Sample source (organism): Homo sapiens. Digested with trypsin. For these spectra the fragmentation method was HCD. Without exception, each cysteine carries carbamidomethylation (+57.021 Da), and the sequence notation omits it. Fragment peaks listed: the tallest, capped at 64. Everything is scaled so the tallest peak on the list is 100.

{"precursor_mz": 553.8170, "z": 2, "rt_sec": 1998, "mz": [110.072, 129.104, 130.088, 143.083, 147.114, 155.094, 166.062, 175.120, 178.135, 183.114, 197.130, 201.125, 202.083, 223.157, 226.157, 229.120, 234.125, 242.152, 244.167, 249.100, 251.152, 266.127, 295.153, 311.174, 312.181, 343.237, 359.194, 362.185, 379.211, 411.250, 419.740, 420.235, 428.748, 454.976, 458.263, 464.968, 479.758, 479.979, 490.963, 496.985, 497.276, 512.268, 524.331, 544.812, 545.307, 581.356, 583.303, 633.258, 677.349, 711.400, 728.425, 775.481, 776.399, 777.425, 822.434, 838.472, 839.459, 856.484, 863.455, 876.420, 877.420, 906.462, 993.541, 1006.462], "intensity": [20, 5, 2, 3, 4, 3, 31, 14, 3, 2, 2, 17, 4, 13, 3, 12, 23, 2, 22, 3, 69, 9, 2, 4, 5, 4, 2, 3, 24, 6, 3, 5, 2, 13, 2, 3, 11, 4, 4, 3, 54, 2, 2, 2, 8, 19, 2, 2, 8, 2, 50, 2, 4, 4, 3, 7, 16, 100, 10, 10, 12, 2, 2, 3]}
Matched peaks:
ion	m/z
y1 +R	175.120
y2 +H	312.181
y3 +V	411.250
y4 +I	524.331
y5 +G	581.356
y6 +F	728.425
y7 +Q	856.484
y7(2+)	428.748
y8 +H	993.541
y8(2+)	497.276
b2 +IH	251.152
b3 +Q	379.211
b5 +FG	583.303
y2-NH3	295.153
y6-NH3	711.400
y7-NH3	839.459
y7-NH3(2+)	420.235
b3-NH3	362.185
a2	223.157
p-H2O(2+)	544.812
p-NH3(2+)	545.307
int. HQ	266.127
imm. H	110.072
Top candidate: IHQFGIVHR
Probability correct: 99%
Elemental formula: C51H79N17O11; Theoretical neutral mass: 1105.6145 Da; Precursor mass error: +4.5 ppm; Bonds covered: 8 of 8; Organism: Homo sapiens